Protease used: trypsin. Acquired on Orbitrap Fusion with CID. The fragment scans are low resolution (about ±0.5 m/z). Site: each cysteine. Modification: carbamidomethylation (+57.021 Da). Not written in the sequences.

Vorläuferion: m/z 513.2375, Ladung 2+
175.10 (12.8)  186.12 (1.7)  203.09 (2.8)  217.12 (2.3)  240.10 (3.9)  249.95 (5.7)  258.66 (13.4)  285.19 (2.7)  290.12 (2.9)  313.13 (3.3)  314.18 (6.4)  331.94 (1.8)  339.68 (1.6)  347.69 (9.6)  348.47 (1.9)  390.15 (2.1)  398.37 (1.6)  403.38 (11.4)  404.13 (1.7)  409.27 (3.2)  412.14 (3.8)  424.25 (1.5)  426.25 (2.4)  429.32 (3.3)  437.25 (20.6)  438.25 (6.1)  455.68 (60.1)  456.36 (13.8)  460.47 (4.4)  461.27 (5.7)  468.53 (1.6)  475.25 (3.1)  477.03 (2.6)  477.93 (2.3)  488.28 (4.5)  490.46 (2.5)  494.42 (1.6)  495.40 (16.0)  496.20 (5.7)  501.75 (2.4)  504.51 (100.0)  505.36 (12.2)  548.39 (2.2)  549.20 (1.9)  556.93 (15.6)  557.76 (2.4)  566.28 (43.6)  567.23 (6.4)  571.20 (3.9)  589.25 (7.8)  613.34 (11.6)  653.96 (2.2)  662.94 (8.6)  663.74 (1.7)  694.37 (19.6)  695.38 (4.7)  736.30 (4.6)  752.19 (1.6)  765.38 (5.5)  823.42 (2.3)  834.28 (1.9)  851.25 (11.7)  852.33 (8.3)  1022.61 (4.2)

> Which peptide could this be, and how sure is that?
DSEKEFDR (very high, 99%)

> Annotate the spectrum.
y2 at 290.12; y3 at 437.25; y4 at 566.28; y5 at 694.37; y5++ at 347.69; y6 at 823.42; y7++ at 455.68; b2 at 203.09; b5 at 589.25; b6 at 736.30; b7 at 851.25; y6-H2O++ at 403.38; b3-H2O at 314.18; b5-H2O at 571.20; b7-NH3 at 834.28; y1 or a2 at 175.10; p-H2O++ at 504.51; y3 isotope at 438.25; y4 isotope at 567.23; y5 isotope at 695.38